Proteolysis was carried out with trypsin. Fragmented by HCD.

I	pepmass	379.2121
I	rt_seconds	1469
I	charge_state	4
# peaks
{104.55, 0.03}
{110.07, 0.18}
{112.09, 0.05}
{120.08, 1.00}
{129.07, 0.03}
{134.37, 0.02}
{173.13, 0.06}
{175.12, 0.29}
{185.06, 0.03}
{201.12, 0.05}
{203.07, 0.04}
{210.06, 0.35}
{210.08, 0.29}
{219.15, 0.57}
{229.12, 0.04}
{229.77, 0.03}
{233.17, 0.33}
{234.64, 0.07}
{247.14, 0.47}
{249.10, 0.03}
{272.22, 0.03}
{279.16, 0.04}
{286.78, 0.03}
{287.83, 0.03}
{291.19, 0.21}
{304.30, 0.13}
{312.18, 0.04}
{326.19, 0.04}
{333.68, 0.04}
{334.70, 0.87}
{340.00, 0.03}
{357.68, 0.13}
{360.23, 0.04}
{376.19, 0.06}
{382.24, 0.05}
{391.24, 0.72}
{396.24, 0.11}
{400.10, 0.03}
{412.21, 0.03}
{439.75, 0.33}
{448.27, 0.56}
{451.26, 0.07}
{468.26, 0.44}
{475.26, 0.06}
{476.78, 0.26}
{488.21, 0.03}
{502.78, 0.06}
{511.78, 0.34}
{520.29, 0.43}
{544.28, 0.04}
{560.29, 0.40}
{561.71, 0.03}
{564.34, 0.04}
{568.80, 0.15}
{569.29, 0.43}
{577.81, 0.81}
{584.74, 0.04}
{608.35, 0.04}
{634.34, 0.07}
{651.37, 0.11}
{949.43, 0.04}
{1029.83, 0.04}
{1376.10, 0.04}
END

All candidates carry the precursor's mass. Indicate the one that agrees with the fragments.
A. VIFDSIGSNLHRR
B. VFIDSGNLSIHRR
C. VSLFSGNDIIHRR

Option B: VFIDSGNLSIHRR. b and y ions with a match: 8 for A, 13 for B and 3 for C.

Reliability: 99%
Ions assigned: imm(H) = 110.07 | imm(R-NH3) = 112.09 | imm(F) = 120.08 | int LS-CO = 173.13 | y1 = 175.12 | int DS-H2O = 185.06 | int LS = 201.12 | int DS = 203.07 | a2 = 219.15 | int ID = 229.12 | y3 2+ = 234.64 | b2 = 247.14 | y4 2+ = 291.19 | y5-NH3 2+ = 326.19 | y5 2+ = 334.70 | b3 = 360.23 | int FID = 376.19 | y6-H2O 2+ = 382.24 | y6 2+ = 391.24 | y7-NH3 2+ = 439.75 | y7 2+ = 448.27 | y3-NH3 = 451.26 | y8-NH3 2+ = 468.26 | b4 = 475.26 | y8 2+ = 476.78 | y9-NH3 2+ = 511.78 | y9 2+ = 520.29 | b5-H2O = 544.28 | y4-NH3 = 564.34 | y10-H2O 2+ = 568.80 | y10-NH3 2+ = 569.29 | y10 2+ = 577.81 | y11 2+ = 634.34 | y5-NH3 = 651.37